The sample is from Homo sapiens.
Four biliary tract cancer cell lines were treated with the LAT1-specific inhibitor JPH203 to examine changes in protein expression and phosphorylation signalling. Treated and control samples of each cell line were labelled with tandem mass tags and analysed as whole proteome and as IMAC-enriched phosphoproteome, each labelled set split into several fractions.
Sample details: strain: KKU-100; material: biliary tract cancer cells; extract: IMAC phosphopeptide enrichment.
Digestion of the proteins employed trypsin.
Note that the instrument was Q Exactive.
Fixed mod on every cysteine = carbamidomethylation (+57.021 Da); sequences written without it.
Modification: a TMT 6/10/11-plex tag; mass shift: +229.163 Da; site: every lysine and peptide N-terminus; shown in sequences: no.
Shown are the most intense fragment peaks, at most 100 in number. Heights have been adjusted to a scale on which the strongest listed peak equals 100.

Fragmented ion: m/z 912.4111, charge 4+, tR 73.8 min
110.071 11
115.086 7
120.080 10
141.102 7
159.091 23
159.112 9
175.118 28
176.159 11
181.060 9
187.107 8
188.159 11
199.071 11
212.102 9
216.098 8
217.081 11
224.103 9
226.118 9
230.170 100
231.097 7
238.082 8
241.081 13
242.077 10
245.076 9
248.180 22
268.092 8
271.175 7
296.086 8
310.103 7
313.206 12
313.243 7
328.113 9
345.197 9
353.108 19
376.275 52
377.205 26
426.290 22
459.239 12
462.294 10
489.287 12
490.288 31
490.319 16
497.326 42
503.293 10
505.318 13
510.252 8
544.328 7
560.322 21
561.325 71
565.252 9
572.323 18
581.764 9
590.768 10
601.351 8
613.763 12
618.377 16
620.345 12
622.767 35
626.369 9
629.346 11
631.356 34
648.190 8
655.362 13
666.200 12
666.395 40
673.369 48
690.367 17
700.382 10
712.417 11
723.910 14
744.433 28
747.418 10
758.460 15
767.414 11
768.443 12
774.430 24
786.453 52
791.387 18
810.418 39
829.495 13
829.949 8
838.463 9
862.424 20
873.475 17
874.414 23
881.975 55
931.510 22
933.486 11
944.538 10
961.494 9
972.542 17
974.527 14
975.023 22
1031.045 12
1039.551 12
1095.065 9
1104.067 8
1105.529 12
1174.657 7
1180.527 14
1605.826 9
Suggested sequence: M(+15.99)LAES(+79.97)DES(+79.97)GDEESVSQTDKTELQNTLR
Posterior probability: 0.98
PTMs: oxidation on M1, phosphorylation on S5 and phosphorylation on S8
Error: +2.9 ppm
Share of listed intensity explained: 42%
Bond coverage: 19 of 26
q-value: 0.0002
From protein: Oxysterol-binding protein 1 (OSBP, P22059)
Protein positions: 186-212
Organism: Homo sapiens
Precursor neutral mass: 3645.615 Da
Residues the ladder does not order: S5-D10, N24-L26
Ions assigned:
mz,ion
230.170,whole tag
561.325,b3
881.975,y13^2
497.326,b3-CH4SO
666.395,y9^2
631.356,y5
490.288,b2
175.118,y1
744.433,y6
377.205,b1
774.430,y11^2
874.414,b6-H3PO4
931.510,y14^2
975.023,y15^2
426.290,b2-CH4SO
690.367,b4
873.475,y7
723.910,y10^2
974.527,y8
1039.551,y16^2
462.294,a2
503.293,y4
838.463,y12^2
1095.065,y17-H2O^2
626.369,b4-CH4SO
829.949,y12-NH3^2
1104.067,y17^2
271.175,y2-NH3